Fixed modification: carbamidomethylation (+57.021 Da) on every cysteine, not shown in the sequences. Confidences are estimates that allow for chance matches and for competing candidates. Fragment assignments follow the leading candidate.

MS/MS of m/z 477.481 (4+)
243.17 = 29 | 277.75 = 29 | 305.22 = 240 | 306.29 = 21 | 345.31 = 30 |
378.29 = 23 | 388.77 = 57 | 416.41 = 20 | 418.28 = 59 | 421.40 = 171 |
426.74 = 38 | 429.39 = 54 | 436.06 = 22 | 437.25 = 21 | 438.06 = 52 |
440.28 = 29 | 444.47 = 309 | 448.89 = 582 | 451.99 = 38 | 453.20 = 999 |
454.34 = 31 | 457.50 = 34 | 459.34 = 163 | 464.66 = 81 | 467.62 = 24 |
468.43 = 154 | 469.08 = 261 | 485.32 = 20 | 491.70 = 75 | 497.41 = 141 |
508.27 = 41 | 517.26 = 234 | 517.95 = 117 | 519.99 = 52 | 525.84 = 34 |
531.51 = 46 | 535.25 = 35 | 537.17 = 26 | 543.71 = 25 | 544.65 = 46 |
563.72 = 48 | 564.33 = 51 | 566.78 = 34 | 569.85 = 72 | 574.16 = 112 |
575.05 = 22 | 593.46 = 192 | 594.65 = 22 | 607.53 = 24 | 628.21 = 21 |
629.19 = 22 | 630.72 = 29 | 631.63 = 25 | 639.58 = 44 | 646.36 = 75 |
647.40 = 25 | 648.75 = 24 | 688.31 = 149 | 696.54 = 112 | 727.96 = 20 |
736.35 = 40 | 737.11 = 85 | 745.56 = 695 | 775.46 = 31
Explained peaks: 305.22 y3 +SAK; 418.28 y4 +L; 646.36 y6 +NN; 775.46 y7 +E; 485.32 b4; 448.89 b7++ +S(ph)ED; 517.26 b8++ +H; 421.40 b10+++ +VE; 688.31 b11++ +N; 459.34 b11+++; 745.56 b12++ +N; 639.58 b11-H3PO4++; 696.54 b12-H3PO4++; 468.43 b8-H3PO4++ or b4-NH3; 497.41 b12+++ or y9-H2O++; 453.20 parent-H3PO4++++; 647.40 y6 13C
Likeliest peptide: SLRKS(ph)EDHVENNLSAK
Reliability: favoured, 75%
Other possibilities: S(ph)LRKSEDHVENNLSAK (outside chance, 25%)
The site of the modification is ambiguous.

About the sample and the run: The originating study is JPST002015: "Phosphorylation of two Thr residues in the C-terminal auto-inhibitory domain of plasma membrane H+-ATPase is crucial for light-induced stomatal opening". Sampled organism(s): Arabidopsis thaliana. The study asks how blue light activates the plasma membrane H+-ATPase in Arabidopsis guard cells. Guard cell protoplasts pre-illuminated with red light were given a blue light pulse and sampled before and at timepoints after the pulse for phosphoproteome analysis. Site-directed mutants of AHA1 phosphosites were used to test function. Experimental condition: material: guard cell protoplasts; extract: phosphopeptides (HAMMOC enrichment). The proteins were cleaved with trypsin. Mass spectrometer: LTQ Orbitrap. Fragment tolerance: 0.5 m/z.